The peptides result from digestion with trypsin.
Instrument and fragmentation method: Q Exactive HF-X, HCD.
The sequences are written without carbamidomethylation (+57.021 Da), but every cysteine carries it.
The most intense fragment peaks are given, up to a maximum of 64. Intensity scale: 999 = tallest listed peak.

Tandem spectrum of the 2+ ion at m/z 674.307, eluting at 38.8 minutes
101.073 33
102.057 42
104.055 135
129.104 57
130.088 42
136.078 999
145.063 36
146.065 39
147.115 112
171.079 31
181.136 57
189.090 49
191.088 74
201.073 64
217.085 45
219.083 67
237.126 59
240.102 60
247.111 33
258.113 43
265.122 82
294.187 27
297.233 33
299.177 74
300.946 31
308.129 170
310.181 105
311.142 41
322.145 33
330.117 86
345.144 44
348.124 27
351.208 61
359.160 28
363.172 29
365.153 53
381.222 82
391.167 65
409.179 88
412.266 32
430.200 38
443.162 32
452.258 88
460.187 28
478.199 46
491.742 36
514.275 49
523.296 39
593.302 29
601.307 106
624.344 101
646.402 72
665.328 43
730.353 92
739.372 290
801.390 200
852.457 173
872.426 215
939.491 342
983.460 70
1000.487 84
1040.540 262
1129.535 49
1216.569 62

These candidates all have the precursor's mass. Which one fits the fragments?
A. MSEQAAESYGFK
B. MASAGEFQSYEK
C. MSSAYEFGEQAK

Candidate A.

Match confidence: 0.99
Matched peaks: 101.07 = immonium Q; 102.06 = immonium E; 104.06 = immonium M; 129.10 = y1-H2O; 130.09 = y1-NH3; 136.08 = immonium Y; 147.12 = y1; 189.09 = SE-CO internal; 191.09 = a2; 201.07 = b2-H2O; 217.09 = SE internal; 219.08 = b2; 240.10 = EQ-H2O internal; 258.11 = EQ internal; 294.19 = y2; 308.13 = SYG internal; 330.12 = b3-H2O; 345.14 = SEQ internal; 348.12 = b3; 351.21 = y3; 359.16 = AAES internal; 491.74 = y9-H2O^2; 514.28 = y4; 601.31 = y5; 730.35 = y6; 801.39 = y7; 872.43 = y8; 983.46 = y9-NH3; 1000.49 = y9; 1129.54 = y10; 1216.57 = y11